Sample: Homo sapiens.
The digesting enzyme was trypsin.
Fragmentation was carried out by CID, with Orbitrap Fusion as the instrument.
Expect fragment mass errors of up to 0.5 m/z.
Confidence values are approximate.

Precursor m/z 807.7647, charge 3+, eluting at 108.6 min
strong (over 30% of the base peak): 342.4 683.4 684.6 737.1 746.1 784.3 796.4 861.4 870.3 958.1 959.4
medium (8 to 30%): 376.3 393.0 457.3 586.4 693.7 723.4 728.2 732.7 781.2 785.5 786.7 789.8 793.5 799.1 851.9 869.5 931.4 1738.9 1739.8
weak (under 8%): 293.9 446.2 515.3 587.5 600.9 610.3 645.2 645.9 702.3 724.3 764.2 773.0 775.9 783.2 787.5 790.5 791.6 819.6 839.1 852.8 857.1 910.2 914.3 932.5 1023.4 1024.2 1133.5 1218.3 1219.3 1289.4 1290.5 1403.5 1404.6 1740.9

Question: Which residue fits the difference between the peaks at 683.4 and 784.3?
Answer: Gap of 100.9 observed, consistent with residue mass 101.0 for threonine (T).

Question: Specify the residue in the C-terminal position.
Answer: K, lysine.

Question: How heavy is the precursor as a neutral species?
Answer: First m/z − 1.00728, then × 3: 2420.272 Da.

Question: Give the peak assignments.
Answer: 376.3 -> y1 +K(+229.16) | 586.4 -> y3 +PI | 293.9 -> y3++ | 683.4 -> y4 +P | 342.4 -> y4++ | 784.3 -> y5 +T | 393.0 -> y5++ | 931.4 -> y6 +F | 732.7 -> y11++ | 783.2 -> y12++ +T | 645.2 -> b10++ | 1403.5 -> b11 +N | 702.3 -> b11++ | 746.1 -> b12++ +S | 819.6 -> b13++ +F | 1738.9 -> b14 +T | 870.3 -> b14++ | 1023.4 -> b17++ +PPI | 723.4 -> y11-H2O++ | 600.9 -> b9-H2O++ | 737.1 -> b12-H2O++ | 958.1 -> b16-H2O++ | 693.7 -> b11-H2O++ or b11-NH3++ | 587.5 -> y3 isotope | 684.6 -> y4 isotope | 785.5 -> y5 isotope | 932.5 -> y6 isotope | 1404.6 -> b11 isotope | 1739.8 -> b14 isotope

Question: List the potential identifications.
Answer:
- (+229.16)-GNIDNNTPYANSFTPPIK(+229.16) (prob. 99%)

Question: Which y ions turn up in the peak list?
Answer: y1, y3, y4, y5, y6, y11 and y12.

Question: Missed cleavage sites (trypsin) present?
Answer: Zero missed sites.